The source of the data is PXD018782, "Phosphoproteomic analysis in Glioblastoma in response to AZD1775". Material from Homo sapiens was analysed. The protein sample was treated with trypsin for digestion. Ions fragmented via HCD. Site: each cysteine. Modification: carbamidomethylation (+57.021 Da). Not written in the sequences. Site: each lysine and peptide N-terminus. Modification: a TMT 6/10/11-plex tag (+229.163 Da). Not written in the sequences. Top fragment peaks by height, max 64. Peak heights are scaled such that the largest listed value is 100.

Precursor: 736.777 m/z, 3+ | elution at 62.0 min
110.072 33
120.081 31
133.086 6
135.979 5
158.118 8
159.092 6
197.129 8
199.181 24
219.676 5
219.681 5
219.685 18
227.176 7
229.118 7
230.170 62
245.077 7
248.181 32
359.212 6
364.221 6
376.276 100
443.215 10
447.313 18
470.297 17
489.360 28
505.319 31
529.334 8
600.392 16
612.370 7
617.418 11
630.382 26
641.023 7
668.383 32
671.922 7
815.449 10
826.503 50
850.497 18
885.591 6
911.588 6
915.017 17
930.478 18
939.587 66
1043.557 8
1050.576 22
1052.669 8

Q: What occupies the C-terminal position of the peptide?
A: It is lysine (K).

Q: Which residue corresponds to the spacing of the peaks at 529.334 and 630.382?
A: A residue mass of 101.048, that of threonine (T), matches the observed gap of 101.048.

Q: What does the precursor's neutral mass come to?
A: It is 2207.309 Da, since (m/z − 1.00728) × 3 gives that value.

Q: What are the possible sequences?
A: WITPVLLLIDFYEK (high, 99%)

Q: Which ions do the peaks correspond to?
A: Imm-F (120.081) | Imm-W (159.092) | int(PV) (197.129) | int(LL-28) (199.181) | int(LL) (227.176) | int(ID) (229.118) | tag ion (230.170) | y1 (376.276) | y2 (505.319) | b2 (529.334) | b3-18 (612.370) | b3 (630.382) | y3 (668.383) | y4 (815.449) | b5 (826.503) | a6 (911.588) | y5 (930.478) | b6 (939.587) | y6 (1043.557) | b7 (1052.669)